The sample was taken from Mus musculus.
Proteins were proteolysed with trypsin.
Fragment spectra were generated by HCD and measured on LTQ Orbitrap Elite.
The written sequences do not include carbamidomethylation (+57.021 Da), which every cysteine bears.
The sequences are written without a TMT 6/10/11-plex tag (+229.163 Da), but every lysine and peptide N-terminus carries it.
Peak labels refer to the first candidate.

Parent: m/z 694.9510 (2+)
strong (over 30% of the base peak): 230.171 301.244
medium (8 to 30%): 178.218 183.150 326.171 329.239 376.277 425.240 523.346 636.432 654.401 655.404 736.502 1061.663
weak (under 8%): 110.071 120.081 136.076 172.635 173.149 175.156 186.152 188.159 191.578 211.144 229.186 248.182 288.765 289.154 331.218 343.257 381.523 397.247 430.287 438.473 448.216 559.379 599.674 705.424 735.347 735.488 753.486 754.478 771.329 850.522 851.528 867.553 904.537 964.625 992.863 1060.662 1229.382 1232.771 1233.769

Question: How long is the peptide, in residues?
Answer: Residue count: 8.

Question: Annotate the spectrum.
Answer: 376.277 = y1 +K, 523.346 = y2 +F, 636.432 = y3 +I, 735.488 = y4 +V, 850.522 = y5 +D, 1060.662 = y7 +PL, 329.239 = b1 +V, 654.401 = b4 +PLD, 753.486 = b5 +V, 301.244 = a1, 326.171 = internal PLD, 425.240 = internal PLDV, 120.081 = immonium F, 230.171 = intact tag

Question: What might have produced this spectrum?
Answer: VPLDVIFK (prob. 0.99)

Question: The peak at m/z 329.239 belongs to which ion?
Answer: The peak at m/z 329.239 belongs to b1, i.e. the first residue (V), charge 1+.

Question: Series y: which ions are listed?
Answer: y1, y2, y3, y4, y5 and y7.

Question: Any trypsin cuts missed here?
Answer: No site was missed.